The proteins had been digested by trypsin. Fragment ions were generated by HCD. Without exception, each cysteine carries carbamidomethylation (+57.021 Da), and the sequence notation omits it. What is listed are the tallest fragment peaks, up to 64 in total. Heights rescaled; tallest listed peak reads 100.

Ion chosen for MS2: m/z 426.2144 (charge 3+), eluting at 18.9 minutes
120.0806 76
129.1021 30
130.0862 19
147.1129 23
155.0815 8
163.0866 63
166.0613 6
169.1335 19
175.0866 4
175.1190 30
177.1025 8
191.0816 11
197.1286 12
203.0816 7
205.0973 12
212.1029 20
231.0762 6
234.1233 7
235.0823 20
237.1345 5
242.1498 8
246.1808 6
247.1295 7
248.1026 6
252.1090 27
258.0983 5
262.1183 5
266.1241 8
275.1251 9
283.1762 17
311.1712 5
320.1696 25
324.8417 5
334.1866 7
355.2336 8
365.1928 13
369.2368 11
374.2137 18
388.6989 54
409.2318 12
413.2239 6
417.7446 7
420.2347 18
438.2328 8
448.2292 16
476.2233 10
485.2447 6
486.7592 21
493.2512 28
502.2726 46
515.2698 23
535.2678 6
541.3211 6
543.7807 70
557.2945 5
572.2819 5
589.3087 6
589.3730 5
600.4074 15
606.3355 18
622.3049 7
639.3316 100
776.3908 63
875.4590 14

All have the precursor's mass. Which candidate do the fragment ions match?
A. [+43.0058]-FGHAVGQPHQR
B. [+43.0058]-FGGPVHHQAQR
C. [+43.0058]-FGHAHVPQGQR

Option B: [+43.0058]-FGGPVHHQAQR.

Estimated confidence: almost certain
Assigned peaks:
175.1190: y1
374.2137: y3
502.2726: y4
639.3316: y5
320.1696: y5^2
776.3908: y6
388.6989: y6^2
875.4590: y7
438.2328: y7^2
486.7592: y8^2
324.8417: y8^3
515.2698: y9^2
543.7807: y10^2
191.0816: b1
248.1026: b2
485.2447: y4-NH3
622.3049: y5-NH3
535.2678: y10-NH3^2
163.0866: a1
155.0815: GP internal
169.1335: PV-CO internal
197.1286: PV internal
212.1029: GGP internal
237.1345: VH internal
247.1295: HH-CO internal
266.1241: HQ internal
275.1251: HH internal
311.1712: GGPV internal
334.1866: PVH internal
120.0806: imm. F